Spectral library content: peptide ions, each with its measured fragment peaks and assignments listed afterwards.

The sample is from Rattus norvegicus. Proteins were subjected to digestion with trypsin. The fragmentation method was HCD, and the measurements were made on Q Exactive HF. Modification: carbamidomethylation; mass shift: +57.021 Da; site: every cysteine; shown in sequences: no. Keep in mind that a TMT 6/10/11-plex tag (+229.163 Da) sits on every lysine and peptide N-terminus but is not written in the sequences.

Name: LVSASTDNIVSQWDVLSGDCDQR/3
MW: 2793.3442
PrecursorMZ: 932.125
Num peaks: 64
101.0713 9 imm. Q
136.0759 15
159.0918 22 imm. W
175.1193 19 y1
216.0979 30 internal SQ
230.1702 14 whole tag
233.1292 11
272.1721 18
302.1131 12 internal WD
303.1780 60 y2
343.2532 8 b1
376.2751 31
385.7340 11
389.1816 22
414.2814 11
442.3252 16 b2
446.2053 9
489.3637 13
509.2742 22
517.2051 16 internal SQWD
529.3534 9 b3
535.3074 31
565.8178 49
578.2361 29 y4
600.3958 22 b4
615.3555 11
616.2663 11
617.4178 11
687.4278 20 b5
691.4347 19
693.2589 10 y5
733.3674 14
750.2855 55 y6
788.4814 13
802.4541 14
815.9421 10
827.5568 100
834.8786 15
837.3164 85 y7
852.4389 11
860.9507 12
861.4504 21
903.5011 35 b7
926.6353 9
928.5318 12
935.5114 8
936.3696 14
945.4419 9
950.4009 68 y8
1013.6581 23
1017.5438 96 b8
1049.4674 26 y9
1108.5105 9
1109.5083 11
1130.6282 52 b9
1164.4963 44 y10
1183.7732 14
1222.5441 30
1223.5455 31
1229.6980 50 b10
1270.7001 11
1316.7255 13 b11
1350.5746 31 y11
1565.6693 22 y13
Reliability: 99%

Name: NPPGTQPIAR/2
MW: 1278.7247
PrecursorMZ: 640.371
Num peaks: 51
101.0718 4 imm. Q
104.0545 4
110.0715 6
112.0873 4 imm. R-NH3
138.0549 6
158.0930 5 y1-NH3
175.1194 32 y1
175.1574 5
176.1601 6
183.1490 4
217.9304 4
217.9498 21
217.9737 14
218.0039 6
229.1297 4 y2-NH3
230.1710 49 whole tag
257.6315 4
304.2799 4
304.3138 4
316.2184 26 a1
344.2140 100 b1
376.2775 10
416.0512 3
420.2361 5 y8++
439.2661 4 y4-NH3
441.2693 7 b2
453.9189 4
456.2956 9 y4
468.7682 23 y9++
473.3295 6
549.3314 4
584.3549 5 y5
591.2587 12
595.3417 4 b4
606.8356 19
607.8344 44
631.8559 18 prec-NH3++
696.3873 4 b5
742.4200 5 y7
759.3729 6
824.4474 18 b6
825.4389 5
839.4767 19 y8
920.5053 4
936.5281 85 y9
1050.5682 12
1059.5338 4
1105.6102 7 b9
1121.5874 10
1122.6133 25
1126.6362 5
Reliability: 99%

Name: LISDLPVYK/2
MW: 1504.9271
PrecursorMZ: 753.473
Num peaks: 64
101.0720 5
110.0717 15
120.0812 27
136.0762 16 imm. Y
159.0932 5
173.1507 5
175.1192 19
175.1572 5
176.1613 5
216.0989 6
216.9335 20
227.1393 16
230.1706 100 whole tag
248.1811 12
255.1345 11
271.1290 16
315.2603 21 a1
319.1770 4
343.2551 68 b1
376.2758 55 y1
428.3491 7 a2
432.2355 6
447.3180 5
456.3395 33 b2
471.3209 5
473.3316 12
539.3401 30 y2
543.3735 10 b3
555.2934 4
556.3713 5
560.3606 7
588.3469 7
606.3546 5
628.3470 12
640.3970 4
641.4191 6
642.4005 5
657.4073 6
658.3995 97 b4
713.4482 5
719.3801 7
722.9473 10
734.4640 4
735.4623 80 y4
744.4748 11 prec-H2O++
744.9631 5 prec-NH3++
771.4835 51 b5
799.4988 5
800.4933 5
848.5539 45 y5
859.4313 4
918.4807 6
919.4716 10
963.5754 8 y6
964.5933 6
967.6096 11 b7
1032.5682 6
1050.6018 27 y7
1130.6771 6 b8
1163.6931 24 y8
1234.5916 9
1276.7821 11
1347.7930 15
1348.8105 31
Reliability: 99%

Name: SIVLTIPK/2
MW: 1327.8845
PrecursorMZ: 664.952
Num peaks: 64
102.0556 7
110.0720 13
120.0816 15
136.0765 9
153.1029 23
175.1565 6
181.0980 11
187.1448 7
201.1061 40
229.1010 44
230.1707 100 whole tag
238.0829 7
248.1812 15
301.2455 6
315.2616 13
317.2026 16 b1
329.2419 10
331.2183 19
343.2545 23
358.1434 46
376.2761 59 y1
386.2626 7
400.2776 12
402.2922 13 a2
412.2759 6 b2-H2O
412.7652 6
427.1659 7
430.2867 51 b2
447.3163 11
470.7932 6
471.3525 7
473.3342 37 y2
490.3194 83
490.3938 6
499.3453 23
513.3259 6
517.3615 9
529.3574 20 b3
531.3357 50
560.4013 6
593.3147 7
603.4034 37
685.4128 8
687.4557 13 y4
704.4485 16
705.4604 9
711.4270 24
729.4355 48
743.4916 8 b5
755.4639 8
756.4657 9
791.4871 22
800.5476 8 y5
814.5285 19
815.5217 18
824.5189 9
838.5679 6 b6-H2O
842.5215 71
901.5768 33
920.5305 13
1148.6278 7
1149.6384 10
1172.7350 11
1175.7601 7
Reliability: 99%

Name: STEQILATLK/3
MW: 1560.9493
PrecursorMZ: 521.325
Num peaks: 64
101.0717 8 imm. Q
102.0554 4 imm. E
120.0812 1
136.0761 4
145.0979 2 internal AT-CO
157.1335 2 internal LA-CO
169.1340 2
173.0919 4 internal AT
182.0818 2
185.1288 3 internal LA
187.1444 5 internal TL-CO
197.1284 4 internal TL-H2O
215.1399 1 internal TL
217.1042 6
217.1377 2
227.1761 1 internal IL
230.1705 12 whole tag
240.1723 1
258.1111 1 internal EQ
265.1464 2
268.1642 3 internal LAT-H2O
269.1143 1
274.1505 2
282.6646 2
286.1761 1 internal LAT
304.3090 1
317.2034 2 b1
322.2213 3 y4-H2O++
338.1788 7
359.2511 2 y1-NH3
375.2736 3
376.2762 65 y1
378.7615 1 y5-H2O++
394.7221 6
400.2407 1 b2-H2O
418.2508 6 b2
433.2979 4
458.2825 3
489.3613 31 y2
519.2982 2 a3
547.2937 26 b3
555.4083 2
564.3209 8
572.3948 3 y3-H2O
589.4088 2
590.4100 40 y3
600.3939 3
643.4355 17 y4-H2O
647.3595 7 a4
657.3372 2 b4-H2O
660.4365 2
661.4470 43 y4
674.3491 5
675.3527 100 b4
756.5186 8 y5-H2O
760.4418 7 a5
771.4120 2 b5-NH3
774.5331 9 y5
787.4407 2
788.4367 61 b5
788.6083 2
901.5157 6 b6
972.5588 2 b7
1055.5955 3 b8-H2O
Reliability: 99%